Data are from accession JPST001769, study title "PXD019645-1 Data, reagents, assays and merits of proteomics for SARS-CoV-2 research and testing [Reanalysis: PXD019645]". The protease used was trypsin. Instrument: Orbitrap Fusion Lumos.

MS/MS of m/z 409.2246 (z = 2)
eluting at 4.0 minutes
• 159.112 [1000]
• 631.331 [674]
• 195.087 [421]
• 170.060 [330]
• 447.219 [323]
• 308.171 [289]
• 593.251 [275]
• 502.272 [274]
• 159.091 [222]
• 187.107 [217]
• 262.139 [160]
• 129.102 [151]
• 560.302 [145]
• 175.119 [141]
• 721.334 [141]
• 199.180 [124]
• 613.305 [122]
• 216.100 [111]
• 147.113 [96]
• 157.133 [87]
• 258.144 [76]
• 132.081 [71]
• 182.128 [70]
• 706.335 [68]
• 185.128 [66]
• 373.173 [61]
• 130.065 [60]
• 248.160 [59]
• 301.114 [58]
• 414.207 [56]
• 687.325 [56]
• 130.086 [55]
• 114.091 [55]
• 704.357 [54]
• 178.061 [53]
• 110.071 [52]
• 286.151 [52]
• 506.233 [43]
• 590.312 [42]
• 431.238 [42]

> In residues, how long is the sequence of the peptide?
It contains 8 residues.

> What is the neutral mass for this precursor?
816.435 Da; that is (m/z − 1.00728) times 2.

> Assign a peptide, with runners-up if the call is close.
SVALGQDK [high]

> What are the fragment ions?
y1 (147.113), y2 (262.139), y4 (447.219), y5 (560.302), b2 (187.107), b3 (258.144), y1-H2O (129.102), y1-NH3 (130.086), y3-NH3 (373.173), a2 (159.112), internal-AL-CO (157.133), internal-AL (185.128), internal-GQD (301.114)

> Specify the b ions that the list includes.
b2 and b3.

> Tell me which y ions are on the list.
y1, y2, y4 and y5.